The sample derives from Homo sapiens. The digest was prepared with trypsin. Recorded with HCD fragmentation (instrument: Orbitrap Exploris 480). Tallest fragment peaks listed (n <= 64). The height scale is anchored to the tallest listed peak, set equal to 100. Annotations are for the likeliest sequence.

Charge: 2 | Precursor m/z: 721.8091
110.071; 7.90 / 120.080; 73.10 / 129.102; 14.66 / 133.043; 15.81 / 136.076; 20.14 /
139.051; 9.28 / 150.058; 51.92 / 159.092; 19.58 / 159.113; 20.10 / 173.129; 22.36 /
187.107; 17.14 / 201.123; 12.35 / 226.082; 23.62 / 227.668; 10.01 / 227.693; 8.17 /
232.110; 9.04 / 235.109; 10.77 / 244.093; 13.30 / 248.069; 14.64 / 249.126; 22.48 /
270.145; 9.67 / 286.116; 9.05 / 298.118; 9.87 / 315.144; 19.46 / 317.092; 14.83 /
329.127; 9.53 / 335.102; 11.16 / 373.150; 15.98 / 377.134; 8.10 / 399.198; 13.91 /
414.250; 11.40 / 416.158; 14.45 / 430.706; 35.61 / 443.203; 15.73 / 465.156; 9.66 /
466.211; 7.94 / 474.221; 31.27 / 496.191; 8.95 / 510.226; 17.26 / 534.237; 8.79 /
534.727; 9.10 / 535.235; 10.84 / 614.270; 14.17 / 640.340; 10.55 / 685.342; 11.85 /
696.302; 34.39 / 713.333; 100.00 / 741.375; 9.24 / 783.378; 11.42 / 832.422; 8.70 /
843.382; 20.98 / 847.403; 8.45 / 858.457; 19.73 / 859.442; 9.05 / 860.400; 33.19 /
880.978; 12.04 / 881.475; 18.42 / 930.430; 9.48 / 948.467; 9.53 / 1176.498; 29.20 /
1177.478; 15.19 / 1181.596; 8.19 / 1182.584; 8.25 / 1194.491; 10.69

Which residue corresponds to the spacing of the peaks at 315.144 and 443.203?
A difference of 128.059 is observed; it matches glutamine (Q), residue mass 128.059.

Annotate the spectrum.
150.058 y1 +M, 249.126 y2 +V, 496.191 y4 +C[Carbamidomethyl]S, 315.144 b2 +WQ, 443.203 b3 +Q, 614.270 b5 +GN, 713.333 b6 +V, 860.400 b7 +F, 1194.491 b10 +SC[Carbamidomethyl]S, 298.118 b2-17, 696.302 b6-17, 843.382 b7-17, 1176.498 b10-18, 1177.478 b10-17, 685.342 a6, 159.113 SV-28 internal, 187.107 SV internal, 248.069 SC[Carbamidomethyl] internal, 317.092 SC[Carbamidomethyl]S-18 internal, 335.102 SC[Carbamidomethyl]S internal, 399.198 QGNV internal, 120.080 imm(F), 133.043 imm(C(cam)), 159.092 imm(W)

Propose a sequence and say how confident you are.
1. WQQGNVFSC[Carbamidomethyl]SVM | 99%

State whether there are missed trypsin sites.
Zero.

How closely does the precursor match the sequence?
Referenced to the computed m/z of 721.8132, the error is -5.7 ppm.

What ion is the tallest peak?
The peak at m/z 713.333 is b6: the first 6 residues (WQQGNV), charge 1+.

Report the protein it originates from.
Immunoglobulin gamma-1 heavy chain (P0DOX5), residues 419 to 430 (not unique: other genes encoding it, 2).